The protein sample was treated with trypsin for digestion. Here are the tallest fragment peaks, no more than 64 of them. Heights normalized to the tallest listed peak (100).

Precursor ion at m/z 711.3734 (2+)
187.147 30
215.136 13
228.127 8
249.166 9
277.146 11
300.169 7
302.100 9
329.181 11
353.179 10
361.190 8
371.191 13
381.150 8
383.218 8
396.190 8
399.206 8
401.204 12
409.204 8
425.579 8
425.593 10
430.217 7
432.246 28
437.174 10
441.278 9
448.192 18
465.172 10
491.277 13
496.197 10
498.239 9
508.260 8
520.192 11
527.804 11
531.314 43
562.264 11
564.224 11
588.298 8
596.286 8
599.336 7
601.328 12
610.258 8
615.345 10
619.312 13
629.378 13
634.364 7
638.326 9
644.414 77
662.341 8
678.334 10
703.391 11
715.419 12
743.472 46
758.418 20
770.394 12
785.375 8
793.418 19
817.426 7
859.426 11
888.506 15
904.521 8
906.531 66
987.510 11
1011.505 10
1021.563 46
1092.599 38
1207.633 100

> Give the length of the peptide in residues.
13 amino acid residues.

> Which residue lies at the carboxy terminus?
The residue is arginine (R).

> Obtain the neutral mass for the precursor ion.
1420.732 Da = 2 × (m/z − 1.00728).

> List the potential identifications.
1. TIDADYVLVTVGR | 0.99

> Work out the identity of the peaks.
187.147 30 a2
215.136 13 b2
228.127 8 n/a
249.166 9 n/a
277.146 11 n/a
300.169 7 n/a
302.100 9 n/a
329.181 11 n/a
353.179 10 n/a
361.190 8 n/a
371.191 13 n/a
381.150 8 n/a
383.218 8 n/a
396.190 8 n/a
399.206 8 n/a
401.204 12 b4
409.204 8 n/a
425.579 8 n/a
425.593 10 n/a
430.217 7 n/a
432.246 28 n/a
437.174 10 n/a
441.278 9 n/a
448.192 18 n/a
465.172 10 n/a
491.277 13 n/a
496.197 10 n/a
498.239 9 n/a
508.260 8 n/a
520.192 11 n/a
527.804 11 n/a
531.314 43 n/a
562.264 11 n/a
564.224 11 n/a
588.298 8 n/a
596.286 8 n/a
599.336 7 n/a
601.328 12 n/a
610.258 8 n/a
615.345 10 n/a
619.312 13 n/a
629.378 13 n/a
634.364 7 n/a
638.326 9 n/a
644.414 77 y6
662.341 8 n/a
678.334 10 n/a
703.391 11 n/a
715.419 12 n/a
743.472 46 y7
758.418 20 n/a
770.394 12 n/a
785.375 8 n/a
793.418 19 n/a
817.426 7 n/a
859.426 11 n/a
888.506 15 n/a
904.521 8 n/a
906.531 66 y8
987.510 11 n/a
1011.505 10 n/a
1021.563 46 y9
1092.599 38 y10
1207.633 100 y11